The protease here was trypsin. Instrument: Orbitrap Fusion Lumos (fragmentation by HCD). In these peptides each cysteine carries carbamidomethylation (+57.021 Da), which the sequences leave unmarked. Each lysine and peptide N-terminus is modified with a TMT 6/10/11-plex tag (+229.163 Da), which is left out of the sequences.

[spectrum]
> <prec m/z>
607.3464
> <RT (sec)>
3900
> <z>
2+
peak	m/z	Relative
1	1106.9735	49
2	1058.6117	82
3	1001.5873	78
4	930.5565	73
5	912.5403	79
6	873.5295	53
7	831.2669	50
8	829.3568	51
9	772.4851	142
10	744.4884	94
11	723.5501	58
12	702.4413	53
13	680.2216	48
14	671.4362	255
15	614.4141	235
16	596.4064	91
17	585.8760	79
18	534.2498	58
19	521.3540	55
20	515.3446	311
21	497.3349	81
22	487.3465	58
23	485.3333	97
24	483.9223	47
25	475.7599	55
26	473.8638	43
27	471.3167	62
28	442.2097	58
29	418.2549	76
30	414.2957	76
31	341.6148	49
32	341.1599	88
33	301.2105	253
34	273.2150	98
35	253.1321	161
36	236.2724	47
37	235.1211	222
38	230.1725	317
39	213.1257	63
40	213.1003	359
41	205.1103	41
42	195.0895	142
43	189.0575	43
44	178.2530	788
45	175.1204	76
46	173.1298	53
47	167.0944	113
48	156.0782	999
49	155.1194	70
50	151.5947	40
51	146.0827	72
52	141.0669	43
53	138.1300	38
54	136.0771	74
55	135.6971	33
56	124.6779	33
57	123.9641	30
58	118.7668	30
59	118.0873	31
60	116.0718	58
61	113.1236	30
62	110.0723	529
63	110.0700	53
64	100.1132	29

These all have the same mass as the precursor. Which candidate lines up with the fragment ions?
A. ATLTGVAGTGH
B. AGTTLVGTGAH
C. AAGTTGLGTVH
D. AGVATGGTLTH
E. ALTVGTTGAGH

Option E, ALTVGTTGAGH. How many b and y ions match? 8 for A, 6 for B, 3 for C, 3 for D and 14 for E.

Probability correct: 99%
Fragment ions:
Imm-H 110.0723
y1 156.0782
y2-18 195.0895
y2 213.1003
whole tag 230.1725
a1 273.2150
b1 301.2105
y4 341.1599
b2 414.2957
y5 442.2097
a3 487.3465
b3-18 497.3349
b3 515.3446
b4-18 596.4064
b4 614.4141
b5 671.4362
a6 744.4884
b6 772.4851
b7 873.5295
b8-18 912.5403
b8 930.5565
b9 1001.5873
b10 1058.6117